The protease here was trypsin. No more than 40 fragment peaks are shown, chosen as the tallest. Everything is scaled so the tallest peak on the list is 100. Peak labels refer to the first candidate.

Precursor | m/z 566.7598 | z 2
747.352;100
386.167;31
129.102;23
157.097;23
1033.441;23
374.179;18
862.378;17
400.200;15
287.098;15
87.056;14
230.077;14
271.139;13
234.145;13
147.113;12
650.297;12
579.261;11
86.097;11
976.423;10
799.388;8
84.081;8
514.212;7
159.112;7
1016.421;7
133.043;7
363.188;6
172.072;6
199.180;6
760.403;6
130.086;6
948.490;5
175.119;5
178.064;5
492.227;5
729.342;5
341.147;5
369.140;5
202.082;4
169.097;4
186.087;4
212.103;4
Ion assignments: y_1 147.113; y_2 234.145; y_3 363.188; y_4 492.227; y_5 579.261; y_6 650.297; y_7 747.352; y_7(2+) 374.179; y_8 862.378; y_9 976.423; y_10 1033.441; b_2 157.097; b_3 271.139; b_4 386.167; y_1-17 130.086; y_7-18 729.342; y_10-17 1016.421; b_4-17 369.140; a_2 129.102; int. PA 169.097; int. GN 172.072; int. ND-28 202.082; int. ND 230.077; int. GND 287.098; int. PASEE 514.212; K-17 immonium 84.081; N immonium 87.056
Possible sequences:
1. VGNDPASEESK (almost certain)
PTMs: none
Error: +0.6 ppm
Share of listed intensity explained: 82%
Backbone bonds with an ion: 10 of 10
Order taken from the database: none